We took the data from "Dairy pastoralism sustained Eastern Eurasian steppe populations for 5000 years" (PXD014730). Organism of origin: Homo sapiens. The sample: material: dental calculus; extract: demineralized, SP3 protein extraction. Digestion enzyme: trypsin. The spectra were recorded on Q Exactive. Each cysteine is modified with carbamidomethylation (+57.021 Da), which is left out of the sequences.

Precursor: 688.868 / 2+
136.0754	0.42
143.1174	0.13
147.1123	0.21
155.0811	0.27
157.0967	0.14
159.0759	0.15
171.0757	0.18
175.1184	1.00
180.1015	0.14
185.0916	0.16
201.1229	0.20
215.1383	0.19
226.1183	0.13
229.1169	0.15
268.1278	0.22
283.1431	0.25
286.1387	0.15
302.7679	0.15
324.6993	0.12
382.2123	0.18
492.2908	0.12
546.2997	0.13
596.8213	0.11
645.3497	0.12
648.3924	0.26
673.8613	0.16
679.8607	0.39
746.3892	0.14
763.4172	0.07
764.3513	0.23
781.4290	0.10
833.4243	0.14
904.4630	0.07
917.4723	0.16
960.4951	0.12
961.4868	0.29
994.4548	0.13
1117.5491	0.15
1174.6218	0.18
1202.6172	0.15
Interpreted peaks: 175.1184 y1+, 679.8607 p-H2O++, 961.4868 y9-NH3+, 648.3924 y5+, 268.1278 b3-H2O+, 215.1383 int(TL), 1174.6218 y11-H2O+, 382.2123 y6++, 185.0916 b2+, 159.0759 int(AS), 286.1387 b3+, 1202.6172 b12+, 157.0967 a2+, 746.3892 y6-NH3+, 833.4243 y7-NH3+, 546.2997 y10++, 492.2908 y4+, 645.3497 y12++, 960.4951 y9-H2O+, 596.8213 y11++, 763.4172 y6+, 904.4630 y8-NH3+
Ranked matches:
1. SPTLGASN[Deamidated]RAFVR	almost certain, 99%
Mods: deamidation on N8
Monoisotopic mass: 1375.7208 Da
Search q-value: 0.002
Precursor neutral mass: 1375.721 Da
Order not shown by the fragments: L4-S7, A10-V12